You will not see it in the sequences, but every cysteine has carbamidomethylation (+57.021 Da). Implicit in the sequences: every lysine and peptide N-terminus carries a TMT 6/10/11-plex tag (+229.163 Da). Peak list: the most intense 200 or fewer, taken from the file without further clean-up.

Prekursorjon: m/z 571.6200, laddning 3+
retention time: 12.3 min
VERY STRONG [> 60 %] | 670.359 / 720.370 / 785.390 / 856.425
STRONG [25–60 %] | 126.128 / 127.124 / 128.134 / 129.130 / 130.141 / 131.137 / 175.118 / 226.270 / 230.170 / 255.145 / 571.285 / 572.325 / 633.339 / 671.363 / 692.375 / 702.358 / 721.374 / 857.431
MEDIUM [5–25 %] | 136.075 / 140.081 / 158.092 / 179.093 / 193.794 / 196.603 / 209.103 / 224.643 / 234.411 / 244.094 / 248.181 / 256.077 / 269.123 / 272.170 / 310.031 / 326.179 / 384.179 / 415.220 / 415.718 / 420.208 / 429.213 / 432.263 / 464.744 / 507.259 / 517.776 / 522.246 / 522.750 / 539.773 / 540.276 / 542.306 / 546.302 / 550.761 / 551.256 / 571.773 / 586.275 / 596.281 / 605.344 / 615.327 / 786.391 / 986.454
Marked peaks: y1 +R at 175.12, y2 +P at 272.17, y5 +AQA at 542.31, y7 +GA at 670.36, y8 +N[Deamidated] at 785.39, y9 +A at 856.43, b2 +TT at 432.26, b3 +N at 546.30, b4 +S at 633.34, b5 +S at 720.37, b6^2 +H at 429.21, b7^2 +A at 464.74, b8^2 +N[Deamidated] at 522.25, b9^2 +G at 550.76, b10^2 +A at 586.28, y1-NH3 at 158.09, y2-NH3 at 255.15, y3-NH3 at 326.18, b4-H2O at 615.33, b5-H2O at 702.36, b6-H2O^2 at 420.21, a4 at 605.34, a5 at 692.38, internal HA at 209.10, internal AN[Deamidated]G at 244.09, whole tag at 230.17, reporter ion at 126.13, reporter ion at 127.12, reporter ion at 128.13, reporter ion at 129.13, reporter ion at 130.14, reporter ion at 131.14, b8^2+i at 522.75, y7+i at 671.36, b5+i at 721.37, y8+i at 786.39, y9+i at 857.43
Assignment: TTNSSHAN[Deamidated]GAAQAPR - confident, 99%
Modified residues: deamidation on N8; Formula: C66[13C]4H114N23[15N]O26; Calculated monoisotopic mass: 1711.8441 Da; Mass error: -3.4 ppm; Explained intensity: 76%; Bonds covered: 11 of 14; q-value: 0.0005; Protein: E3 ubiquitin-protein ligase UBR5 (UBR5, O95071); Species: Homo sapiens; Observed mass: 1711.838 Da

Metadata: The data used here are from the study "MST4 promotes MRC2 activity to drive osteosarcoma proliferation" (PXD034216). Sample from Homo sapiens. Conditions of this sample: strain: SaOS-2; material: osteosarcoma cells; tmt mix: MST4 overexpression and empty vector control, three replicates each. The proteins were cleaved with trypsin. Spectra were acquired by HCD fragmentation; the instrument was Orbitrap Fusion.